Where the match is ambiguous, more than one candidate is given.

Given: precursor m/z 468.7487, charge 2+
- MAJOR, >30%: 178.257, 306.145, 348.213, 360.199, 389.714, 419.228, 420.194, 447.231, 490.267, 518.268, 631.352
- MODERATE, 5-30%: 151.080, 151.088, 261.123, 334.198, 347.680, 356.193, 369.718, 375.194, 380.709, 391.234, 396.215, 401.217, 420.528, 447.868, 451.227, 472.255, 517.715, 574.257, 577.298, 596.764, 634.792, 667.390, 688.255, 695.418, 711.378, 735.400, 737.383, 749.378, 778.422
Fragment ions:
360.199,y3
447.231,y4
518.268,y5
631.352,y6
778.422,y7
389.714,y7^2+
306.145,b3
419.228,b4
490.267,b5
577.298,b6
380.709,y7-H2O^2+
401.217,b4-H2O
472.255,b5-H2O
391.234,a4
Call: SAFLASGQR
Probability: 99%
Modifications: none; Matched intensity: 56%; Bonds covered: 5 of 8; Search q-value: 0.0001; Protein match: Telomeric repeat-binding factor 2-interacting protein 1 (TERF2IP, Q9NYB0); Location: 347-355; Taxon: Homo sapiens; Residues whose order the peaks leave open: S1-A2, G7-R9

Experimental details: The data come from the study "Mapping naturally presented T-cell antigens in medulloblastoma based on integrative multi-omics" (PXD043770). Source species: Homo sapiens. No protease was used to prepare these peptides. MS2 spectra: CID, acquired on Orbitrap Fusion Lumos.